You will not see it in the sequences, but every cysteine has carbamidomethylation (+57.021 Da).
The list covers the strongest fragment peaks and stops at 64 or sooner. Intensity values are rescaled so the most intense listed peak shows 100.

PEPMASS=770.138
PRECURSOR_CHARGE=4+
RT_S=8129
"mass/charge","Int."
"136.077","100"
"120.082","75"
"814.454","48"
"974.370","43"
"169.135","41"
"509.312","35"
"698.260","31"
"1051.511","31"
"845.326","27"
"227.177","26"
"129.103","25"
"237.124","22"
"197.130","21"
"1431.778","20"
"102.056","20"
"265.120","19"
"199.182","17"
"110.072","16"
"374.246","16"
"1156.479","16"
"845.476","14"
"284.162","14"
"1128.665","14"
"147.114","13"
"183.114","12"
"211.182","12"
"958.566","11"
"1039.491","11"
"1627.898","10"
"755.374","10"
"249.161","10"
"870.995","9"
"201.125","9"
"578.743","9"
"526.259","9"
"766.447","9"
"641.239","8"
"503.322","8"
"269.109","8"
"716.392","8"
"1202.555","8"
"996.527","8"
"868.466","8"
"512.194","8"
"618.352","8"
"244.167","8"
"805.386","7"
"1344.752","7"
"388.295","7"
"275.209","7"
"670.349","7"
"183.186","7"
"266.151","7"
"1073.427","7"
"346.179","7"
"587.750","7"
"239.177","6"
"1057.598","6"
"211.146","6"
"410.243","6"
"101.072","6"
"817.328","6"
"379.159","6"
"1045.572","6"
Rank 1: HMQDEGFEVTYLPVSSEGLINLDDLKK [99%]
Calculated mass: 3076.5063 Da | Cleavages seen: 19 of 26 | Protein: Cysteine desulfurase, mitochondrial (NFS1, P87185) | Location: 195-221 | Protein's organism: Candida albicans | Order taken from the database: H1-M2, Q3-D4, V9-T10, P13-V14, S16-E17, G18-L19, N21-L22
Annotated peaks: 101.072 (imm(Q)) | 102.056 (imm(E)) | 110.072 (imm(H)) | 120.082 (imm(F)) | 129.103 (y1-H2O) | 136.077 (imm(Y)) | 147.114 (y1) | 169.135 (int PV-CO) | 183.114 (int VT-H2O) | 197.130 (int PV) | 199.182 (int LI-CO) | 201.125 (int VT) | 211.146 (int LP) | 227.177 (int LI) | 237.124 (int TY-CO) | 265.120 (int TY) | 266.151 (int PVS-H2O) | 269.109 (b2) | 275.209 (y2) | 284.162 (int PVS) | 379.159 (b3-H2O) | 388.295 (y3) | 503.322 (y4) | 512.194 (b4) | 578.743 (b10-H2O++) | 587.750 (b10++) | 618.352 (y5) | 641.239 (b5) | 698.260 (b6) | 716.392 (y13++) | 814.454 (y15++) | 845.326 (b7) | 845.476 (y7) | 870.995 (y16++) | 958.566 (y8) | 974.370 (b8) | 1128.665 (y10) | 1156.479 (b10-H2O) | 1344.752 (y12) | 1431.778 (y13) | 1627.898 (y15)
Likely also present: ELHPDNVYAYIQLACITYK/3 at m/z 771.05, with 755.374 (y6) | 805.386 (b7) | 868.466 (y7) | 996.527 (y8) | 1039.491 (b9) | 1202.555 (b10)

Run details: Sample source (organism): Candida albicans. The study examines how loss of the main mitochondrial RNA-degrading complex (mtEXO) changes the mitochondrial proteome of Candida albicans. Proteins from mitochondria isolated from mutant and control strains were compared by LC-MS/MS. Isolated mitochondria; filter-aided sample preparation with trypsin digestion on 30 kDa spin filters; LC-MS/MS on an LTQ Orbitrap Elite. Experimental condition: material: isolated mitochondria; extract: FASP trypsin digest. The protease here was trypsin. The measurements used LTQ Orbitrap Elite as the mass spectrometer and HCD for fragmentation.